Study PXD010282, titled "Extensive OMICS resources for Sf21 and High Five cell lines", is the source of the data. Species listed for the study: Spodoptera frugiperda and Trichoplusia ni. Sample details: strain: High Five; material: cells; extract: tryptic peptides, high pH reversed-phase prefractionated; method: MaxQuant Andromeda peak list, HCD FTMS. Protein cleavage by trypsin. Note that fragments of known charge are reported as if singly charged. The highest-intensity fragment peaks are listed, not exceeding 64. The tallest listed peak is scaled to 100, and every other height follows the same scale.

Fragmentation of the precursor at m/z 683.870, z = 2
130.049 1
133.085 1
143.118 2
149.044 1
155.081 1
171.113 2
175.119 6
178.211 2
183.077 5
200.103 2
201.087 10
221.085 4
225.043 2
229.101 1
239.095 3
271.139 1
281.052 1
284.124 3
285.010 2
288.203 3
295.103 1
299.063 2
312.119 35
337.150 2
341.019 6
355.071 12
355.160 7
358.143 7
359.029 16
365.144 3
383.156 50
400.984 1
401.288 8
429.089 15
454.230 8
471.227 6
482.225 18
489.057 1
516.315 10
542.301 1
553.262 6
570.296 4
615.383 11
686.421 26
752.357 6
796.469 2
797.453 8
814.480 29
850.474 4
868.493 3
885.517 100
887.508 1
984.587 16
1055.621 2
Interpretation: (pyro)-QAEAVAQAVDLLR
Posterior probability: 0.99
PTMs: cyclisation to pyroglutamate on the N-terminus | Intensity explained: 80% | Bonds covered: 11 of 12 | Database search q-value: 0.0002
Fragment annotation: 143.118 [AV-CO internal], 155.081 [a2], 171.113 [AV internal], 175.119 [y1], 183.077 [b2], 200.103 [AQ internal], 201.087 [AE internal], 271.139 [AQA internal], 284.124 [a3], 288.203 [y2], 312.119 [b3], 355.160 [a4], 365.144 [b4-H2O], 383.156 [b4], 401.288 [y3], 454.230 [a5], 482.225 [b5], 516.315 [y4], 553.262 [b6], 615.383 [y5], 686.421 [y6], 752.357 [b8], 796.469 [y7-H2O], 797.453 [y7-NH3], 814.480 [y7], 868.493 [y8-NH3], 885.517 [y8], 984.587 [y9], 1055.621 [y10]